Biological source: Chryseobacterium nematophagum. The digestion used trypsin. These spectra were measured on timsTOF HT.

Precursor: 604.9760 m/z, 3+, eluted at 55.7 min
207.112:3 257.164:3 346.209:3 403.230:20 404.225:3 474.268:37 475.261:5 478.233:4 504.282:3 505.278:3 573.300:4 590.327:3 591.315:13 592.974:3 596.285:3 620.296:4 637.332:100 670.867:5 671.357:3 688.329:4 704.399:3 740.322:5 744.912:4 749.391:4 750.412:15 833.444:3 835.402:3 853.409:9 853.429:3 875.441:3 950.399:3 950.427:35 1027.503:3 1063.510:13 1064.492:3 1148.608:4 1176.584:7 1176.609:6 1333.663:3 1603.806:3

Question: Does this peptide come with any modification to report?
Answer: Yes. Modification list: cyclisation to pyroglutamate on the N-terminus.

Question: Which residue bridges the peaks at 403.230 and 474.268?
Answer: Peak-to-peak difference 71.038; matches alanine (A), residue mass 71.037.

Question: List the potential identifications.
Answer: [-17.0265]-QVDFSKFDLIYAGAQK
Est. probability: 99%

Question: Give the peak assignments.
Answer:
346.209 → y3
403.230 → y4
474.268 → y5
637.332 → y6
750.412 → y7
670.867 → y12^2
688.329 → b6
835.402 → b7
950.427 → b8
1063.510 → b9
1176.584 → b10
1148.608 → a10
478.233 → internal-DFSK
504.282 → internal-KFDL

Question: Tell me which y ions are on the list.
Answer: y3, y4, y5, y6, y7 and y12.

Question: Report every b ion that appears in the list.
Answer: b6, b7, b8, b9 and b10.

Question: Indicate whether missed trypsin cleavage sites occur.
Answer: missed=1; after K6.